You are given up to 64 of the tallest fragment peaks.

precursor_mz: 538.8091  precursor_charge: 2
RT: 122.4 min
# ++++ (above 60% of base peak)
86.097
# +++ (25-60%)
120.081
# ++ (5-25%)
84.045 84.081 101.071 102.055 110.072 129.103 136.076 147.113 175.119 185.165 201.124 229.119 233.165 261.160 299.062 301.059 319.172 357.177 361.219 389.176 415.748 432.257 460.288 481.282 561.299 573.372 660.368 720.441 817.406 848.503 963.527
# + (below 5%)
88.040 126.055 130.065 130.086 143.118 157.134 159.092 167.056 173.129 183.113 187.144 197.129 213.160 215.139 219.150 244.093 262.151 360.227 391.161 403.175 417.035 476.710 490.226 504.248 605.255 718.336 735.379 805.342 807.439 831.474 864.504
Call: IDQFLVVSR
Confidence: 0.99
Formula: C49H81N13O14; Monoisotopic mass: 1075.6026 Da; Mass error: +1.0 ppm; Intensity explained: 62%; Bonds covered: 8 of 8; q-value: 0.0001; Source protein: Metastasis-associated protein MTA3 (MTA1-like, A0A0B4KG70); Location: 275-283; Species: Drosophila melanogaster; Observed mass: 1075.604 Da; Residues the ladder does not order: none
Peak annotations: 84.045 = immonium Q-NH3, 86.097 = immonium L/I, 88.040 = immonium D, 101.071 = immonium Q, 120.081 = immonium F, 175.119 = y_1, 185.165 = internal LV-CO, 201.124 = a_2, 213.160 = internal LV, 229.119 = b_2, 233.165 = internal FL-CO, 244.093 = internal DQ, 261.160 = internal FL, 262.151 = y_2, 357.177 = b_3, 360.227 = internal FLV, 361.219 = y_3, 391.161 = internal DQF, 415.748 = y_7-H2O²⁺, 460.288 = y_4, 504.248 = b_4, 573.372 = y_5, 720.441 = y_6, 831.474 = y_7-NH3, 848.503 = y_7, 963.527 = y_8

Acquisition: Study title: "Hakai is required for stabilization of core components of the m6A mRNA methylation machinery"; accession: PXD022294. Sample species: Drosophila melanogaster. Recorded for this sample: strain: S2R+; material: cells; genotype: control knockdown (lacZ dsRNA). The protease here was trypsin. For these measurements the instrument was Q Exactive Plus and fragmentation was done by HCD.